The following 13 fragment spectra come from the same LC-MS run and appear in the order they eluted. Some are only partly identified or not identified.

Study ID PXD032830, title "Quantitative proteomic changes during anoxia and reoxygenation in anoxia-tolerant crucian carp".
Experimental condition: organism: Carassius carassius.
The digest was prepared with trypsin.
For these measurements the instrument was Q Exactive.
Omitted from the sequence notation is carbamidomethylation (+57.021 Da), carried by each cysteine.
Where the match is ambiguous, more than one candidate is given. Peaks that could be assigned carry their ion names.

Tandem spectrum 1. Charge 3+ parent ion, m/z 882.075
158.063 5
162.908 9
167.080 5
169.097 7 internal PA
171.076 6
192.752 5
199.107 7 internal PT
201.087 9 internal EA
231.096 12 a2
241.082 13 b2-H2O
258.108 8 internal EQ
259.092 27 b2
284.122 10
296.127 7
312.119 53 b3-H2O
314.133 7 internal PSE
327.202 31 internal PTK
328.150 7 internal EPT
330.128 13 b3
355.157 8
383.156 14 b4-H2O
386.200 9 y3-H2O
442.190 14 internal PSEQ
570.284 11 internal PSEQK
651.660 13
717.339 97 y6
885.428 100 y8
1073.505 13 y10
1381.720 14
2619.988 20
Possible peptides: {"EEAAAEPTKPTEETSSTPAPSEQKE": "60%", "something else": "40%"}

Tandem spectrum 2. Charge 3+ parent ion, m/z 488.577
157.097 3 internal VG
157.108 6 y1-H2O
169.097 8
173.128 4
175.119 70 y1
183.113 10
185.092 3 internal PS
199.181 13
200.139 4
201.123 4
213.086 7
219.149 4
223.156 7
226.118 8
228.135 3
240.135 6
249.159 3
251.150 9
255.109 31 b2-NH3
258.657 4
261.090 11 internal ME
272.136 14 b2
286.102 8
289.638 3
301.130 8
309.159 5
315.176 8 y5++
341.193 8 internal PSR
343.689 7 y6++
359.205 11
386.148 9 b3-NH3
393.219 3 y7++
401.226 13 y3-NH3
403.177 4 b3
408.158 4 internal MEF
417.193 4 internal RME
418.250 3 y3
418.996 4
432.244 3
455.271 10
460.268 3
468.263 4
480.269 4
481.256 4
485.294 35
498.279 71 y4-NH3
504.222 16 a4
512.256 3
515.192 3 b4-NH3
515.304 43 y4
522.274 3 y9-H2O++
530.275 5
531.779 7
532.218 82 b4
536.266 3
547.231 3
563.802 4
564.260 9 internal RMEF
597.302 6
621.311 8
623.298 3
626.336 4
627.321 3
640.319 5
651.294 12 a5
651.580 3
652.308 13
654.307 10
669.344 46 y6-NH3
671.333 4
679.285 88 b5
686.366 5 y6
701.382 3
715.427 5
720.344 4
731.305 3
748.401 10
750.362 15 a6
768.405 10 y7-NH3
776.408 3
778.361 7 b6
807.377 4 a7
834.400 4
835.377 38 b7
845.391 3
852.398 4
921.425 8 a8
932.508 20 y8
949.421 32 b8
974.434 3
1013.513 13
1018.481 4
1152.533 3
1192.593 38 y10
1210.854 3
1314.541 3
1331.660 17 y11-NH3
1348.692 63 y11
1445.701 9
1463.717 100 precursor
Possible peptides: {"DRMEFVGNPSRR": "99%"}
Molecular formula: C60H98N22O19S
Share of listed intensity explained: 72%
Order taken from the database: S10-R11

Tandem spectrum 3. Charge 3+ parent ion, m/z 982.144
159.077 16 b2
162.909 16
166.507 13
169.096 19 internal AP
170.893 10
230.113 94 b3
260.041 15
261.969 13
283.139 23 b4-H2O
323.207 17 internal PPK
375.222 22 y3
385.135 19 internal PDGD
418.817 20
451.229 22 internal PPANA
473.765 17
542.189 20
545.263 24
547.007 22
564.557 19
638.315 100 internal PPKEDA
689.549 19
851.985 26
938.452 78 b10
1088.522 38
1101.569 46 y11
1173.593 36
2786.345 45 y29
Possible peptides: {"SAAAPPKEDAPPANAPDGDAPAEGTATVVEK": "60%", "something else": "40%"}

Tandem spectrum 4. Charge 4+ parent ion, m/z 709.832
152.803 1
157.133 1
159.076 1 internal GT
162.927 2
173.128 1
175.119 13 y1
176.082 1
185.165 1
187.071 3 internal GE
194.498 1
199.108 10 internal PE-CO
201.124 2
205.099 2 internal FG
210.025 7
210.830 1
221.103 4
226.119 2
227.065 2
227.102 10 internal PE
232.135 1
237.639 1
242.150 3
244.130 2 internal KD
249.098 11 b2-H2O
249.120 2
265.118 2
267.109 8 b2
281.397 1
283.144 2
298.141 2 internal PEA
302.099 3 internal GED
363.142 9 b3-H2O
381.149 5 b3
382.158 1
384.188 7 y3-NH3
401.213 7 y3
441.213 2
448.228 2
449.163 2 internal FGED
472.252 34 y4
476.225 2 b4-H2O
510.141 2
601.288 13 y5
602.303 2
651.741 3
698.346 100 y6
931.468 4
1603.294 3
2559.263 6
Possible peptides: {"EHNIKKDDGTFYEFGEDIPEAPER": "90%"}
Molecular formula: C125H182N32O44
Share of listed intensity explained: 79%
Order taken from the database: E1-H2, I4-I18, P22-E23

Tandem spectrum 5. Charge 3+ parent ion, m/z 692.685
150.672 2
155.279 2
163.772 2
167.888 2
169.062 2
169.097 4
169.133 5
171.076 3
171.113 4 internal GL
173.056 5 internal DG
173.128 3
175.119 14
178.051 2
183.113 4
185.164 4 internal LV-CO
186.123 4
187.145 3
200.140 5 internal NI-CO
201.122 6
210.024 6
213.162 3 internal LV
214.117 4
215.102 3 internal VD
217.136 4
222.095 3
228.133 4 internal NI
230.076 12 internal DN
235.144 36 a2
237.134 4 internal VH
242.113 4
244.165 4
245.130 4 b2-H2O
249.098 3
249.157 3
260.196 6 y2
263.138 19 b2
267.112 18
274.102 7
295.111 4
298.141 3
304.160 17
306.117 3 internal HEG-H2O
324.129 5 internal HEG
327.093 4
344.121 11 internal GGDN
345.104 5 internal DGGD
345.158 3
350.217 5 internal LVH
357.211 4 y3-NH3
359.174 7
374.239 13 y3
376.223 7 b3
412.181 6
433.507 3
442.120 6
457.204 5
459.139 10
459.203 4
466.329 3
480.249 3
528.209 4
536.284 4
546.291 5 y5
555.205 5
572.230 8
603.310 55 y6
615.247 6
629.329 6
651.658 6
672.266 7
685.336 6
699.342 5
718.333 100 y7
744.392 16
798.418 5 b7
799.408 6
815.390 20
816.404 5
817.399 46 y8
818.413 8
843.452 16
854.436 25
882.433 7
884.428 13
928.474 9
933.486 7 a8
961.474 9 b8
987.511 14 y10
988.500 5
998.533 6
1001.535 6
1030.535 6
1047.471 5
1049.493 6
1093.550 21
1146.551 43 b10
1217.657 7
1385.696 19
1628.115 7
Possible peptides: {"VYLVHEGYQGLVDGGDNIK": "99%"}
Molecular formula: C93H142N24O30
Share of listed intensity explained: 49%
Order taken from the database: V1-Y2, V4-G7, G15-D16, I18-K19

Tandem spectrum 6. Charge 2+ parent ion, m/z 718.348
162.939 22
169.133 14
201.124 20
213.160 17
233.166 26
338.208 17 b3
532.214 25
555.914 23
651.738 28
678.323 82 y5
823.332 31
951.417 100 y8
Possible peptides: {"(pyro)-QILFSADERMDK": "90%"}
Molecular formula: C62H98N16O21S
Share of listed intensity explained: 49%
Order taken from the database: Q1-L3, S5-D7, E8-K12

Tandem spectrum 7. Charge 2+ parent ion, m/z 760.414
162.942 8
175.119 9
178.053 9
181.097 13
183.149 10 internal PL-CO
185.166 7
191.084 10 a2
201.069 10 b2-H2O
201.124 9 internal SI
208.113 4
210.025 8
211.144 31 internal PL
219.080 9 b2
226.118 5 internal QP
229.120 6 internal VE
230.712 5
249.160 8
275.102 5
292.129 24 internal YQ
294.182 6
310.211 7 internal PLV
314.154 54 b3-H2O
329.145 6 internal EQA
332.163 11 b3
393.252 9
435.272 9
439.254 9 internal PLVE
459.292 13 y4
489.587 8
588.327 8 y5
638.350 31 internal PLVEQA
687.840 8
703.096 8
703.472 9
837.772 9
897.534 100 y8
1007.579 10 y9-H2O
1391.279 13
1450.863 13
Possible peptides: {"MSIYQPLVEQAIK": "90%"}
Molecular formula: C69H114N16O20S
Share of listed intensity explained: 69%
Order taken from the database: M1-S2, Y4-Q5, P6-V8, Q10-K13

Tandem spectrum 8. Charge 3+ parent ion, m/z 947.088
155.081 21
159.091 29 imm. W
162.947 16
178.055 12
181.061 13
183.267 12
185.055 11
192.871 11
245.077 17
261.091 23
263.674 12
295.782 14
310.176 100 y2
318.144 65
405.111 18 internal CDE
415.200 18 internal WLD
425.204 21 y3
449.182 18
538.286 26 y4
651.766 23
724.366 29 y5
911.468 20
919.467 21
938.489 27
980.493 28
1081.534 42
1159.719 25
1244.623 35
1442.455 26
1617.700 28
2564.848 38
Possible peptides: {"IKVTMDDAFMESCDEETLWLDYK": "60%", "something else": "40%"}

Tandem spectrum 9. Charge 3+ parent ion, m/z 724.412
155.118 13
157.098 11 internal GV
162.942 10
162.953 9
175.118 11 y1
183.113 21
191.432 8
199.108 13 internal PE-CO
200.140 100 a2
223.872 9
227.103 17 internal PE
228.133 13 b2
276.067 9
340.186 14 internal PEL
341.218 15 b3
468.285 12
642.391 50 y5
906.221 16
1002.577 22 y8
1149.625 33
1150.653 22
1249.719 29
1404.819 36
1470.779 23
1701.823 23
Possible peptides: {"NLISPELGVVFFNVPEKLR": "90%"}
Molecular formula: C102H163N25O27
Share of listed intensity explained: 49%
Order taken from the database: N1-L2, S4-F11, F12-V14, P15-L18

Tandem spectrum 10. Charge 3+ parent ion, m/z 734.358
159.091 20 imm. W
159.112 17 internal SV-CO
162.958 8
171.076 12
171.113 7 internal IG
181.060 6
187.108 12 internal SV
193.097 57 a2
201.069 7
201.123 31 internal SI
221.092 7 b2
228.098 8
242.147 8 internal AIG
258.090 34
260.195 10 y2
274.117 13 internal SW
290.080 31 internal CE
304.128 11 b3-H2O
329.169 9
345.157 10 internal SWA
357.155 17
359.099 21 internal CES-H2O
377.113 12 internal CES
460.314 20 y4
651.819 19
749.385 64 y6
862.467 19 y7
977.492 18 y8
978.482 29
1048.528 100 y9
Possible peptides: {"GYTSWAIGMSVADLCESILK": "90%"}
Molecular formula: C97H153N23O31S2
Share of listed intensity explained: 76%
Order taken from the database: G1-Y2, T3-V11, C15-E16, S17-I18, L19-K20

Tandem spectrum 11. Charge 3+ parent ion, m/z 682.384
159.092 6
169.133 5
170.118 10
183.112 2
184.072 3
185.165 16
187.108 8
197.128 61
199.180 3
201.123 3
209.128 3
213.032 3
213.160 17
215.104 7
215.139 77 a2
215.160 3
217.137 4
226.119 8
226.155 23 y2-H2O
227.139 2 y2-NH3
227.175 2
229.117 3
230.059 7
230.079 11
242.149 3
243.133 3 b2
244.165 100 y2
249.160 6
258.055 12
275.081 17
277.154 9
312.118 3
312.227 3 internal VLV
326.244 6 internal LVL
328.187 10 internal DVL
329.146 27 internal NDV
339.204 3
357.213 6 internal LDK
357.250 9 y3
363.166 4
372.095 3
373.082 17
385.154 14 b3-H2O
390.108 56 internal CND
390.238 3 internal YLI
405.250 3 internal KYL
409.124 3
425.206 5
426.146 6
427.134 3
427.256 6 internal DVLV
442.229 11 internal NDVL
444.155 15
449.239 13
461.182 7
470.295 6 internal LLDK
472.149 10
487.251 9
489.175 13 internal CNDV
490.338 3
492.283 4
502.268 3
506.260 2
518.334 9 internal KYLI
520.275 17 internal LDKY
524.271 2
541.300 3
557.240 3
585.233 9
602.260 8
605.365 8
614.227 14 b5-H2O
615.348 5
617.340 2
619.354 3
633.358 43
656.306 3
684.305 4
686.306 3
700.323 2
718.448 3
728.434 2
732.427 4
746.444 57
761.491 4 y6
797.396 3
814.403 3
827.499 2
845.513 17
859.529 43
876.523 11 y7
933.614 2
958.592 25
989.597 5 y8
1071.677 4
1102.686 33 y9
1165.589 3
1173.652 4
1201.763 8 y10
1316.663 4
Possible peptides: {"EICNDVLVLLDKYLIPK": "99%"}
Molecular formula: C94H157N21O27S
Share of listed intensity explained: 44%
Order taken from the database: E1-I2, C3-L7, K12-L14, P16-K17

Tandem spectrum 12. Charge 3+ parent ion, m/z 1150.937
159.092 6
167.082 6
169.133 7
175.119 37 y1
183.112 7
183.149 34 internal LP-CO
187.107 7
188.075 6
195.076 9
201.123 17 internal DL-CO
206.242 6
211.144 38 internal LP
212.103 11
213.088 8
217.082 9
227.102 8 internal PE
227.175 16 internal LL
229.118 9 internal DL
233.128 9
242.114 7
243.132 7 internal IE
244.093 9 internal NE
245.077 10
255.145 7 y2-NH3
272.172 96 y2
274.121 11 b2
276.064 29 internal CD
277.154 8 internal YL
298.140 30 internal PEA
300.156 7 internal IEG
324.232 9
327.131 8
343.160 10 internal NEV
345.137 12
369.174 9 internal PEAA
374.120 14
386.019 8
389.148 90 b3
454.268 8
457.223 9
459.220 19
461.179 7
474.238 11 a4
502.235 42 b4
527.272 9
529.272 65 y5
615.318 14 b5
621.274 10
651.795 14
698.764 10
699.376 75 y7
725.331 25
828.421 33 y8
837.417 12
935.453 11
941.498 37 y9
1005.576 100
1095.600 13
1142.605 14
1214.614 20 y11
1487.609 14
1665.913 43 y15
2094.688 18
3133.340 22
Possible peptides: {"ICDLLPEAAINEVYLAPLLQCLIEGLGAEPR": "90%"}
Molecular formula: C154H252N38O47S2
Share of listed intensity explained: 63%
Order taken from the database: I1-C2, P6-A16, P17-Q20, C21-L22, G25-L26, G27-E29

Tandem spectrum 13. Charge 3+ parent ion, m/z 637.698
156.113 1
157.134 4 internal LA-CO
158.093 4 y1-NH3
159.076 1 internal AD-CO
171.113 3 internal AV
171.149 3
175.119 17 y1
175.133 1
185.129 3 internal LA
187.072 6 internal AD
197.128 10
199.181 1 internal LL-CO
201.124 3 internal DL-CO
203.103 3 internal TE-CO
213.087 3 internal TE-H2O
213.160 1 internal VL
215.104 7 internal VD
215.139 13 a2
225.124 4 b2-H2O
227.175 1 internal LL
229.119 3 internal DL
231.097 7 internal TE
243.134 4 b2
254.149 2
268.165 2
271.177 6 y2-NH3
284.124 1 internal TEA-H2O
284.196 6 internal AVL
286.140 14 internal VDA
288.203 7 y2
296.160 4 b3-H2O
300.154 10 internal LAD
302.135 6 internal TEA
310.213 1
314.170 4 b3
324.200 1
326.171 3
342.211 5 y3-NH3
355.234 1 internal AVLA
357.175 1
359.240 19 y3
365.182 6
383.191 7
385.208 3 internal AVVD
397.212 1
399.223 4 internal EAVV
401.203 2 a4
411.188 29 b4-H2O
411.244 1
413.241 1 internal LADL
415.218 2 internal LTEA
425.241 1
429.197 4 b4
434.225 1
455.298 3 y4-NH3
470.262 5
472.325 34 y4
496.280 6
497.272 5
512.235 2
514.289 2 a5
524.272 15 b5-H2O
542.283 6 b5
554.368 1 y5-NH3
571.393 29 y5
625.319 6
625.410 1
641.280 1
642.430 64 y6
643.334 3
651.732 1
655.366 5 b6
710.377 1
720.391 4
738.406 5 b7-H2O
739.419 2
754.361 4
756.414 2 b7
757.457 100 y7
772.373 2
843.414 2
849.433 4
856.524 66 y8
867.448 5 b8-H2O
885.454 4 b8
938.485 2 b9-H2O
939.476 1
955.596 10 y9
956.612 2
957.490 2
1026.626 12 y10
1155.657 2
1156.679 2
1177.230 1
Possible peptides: {"ELADLLTEAVVDAVLAIR": "99%"}
Molecular formula: C85H147N21O28
Share of listed intensity explained: 85%
Order taken from the database: E1-L2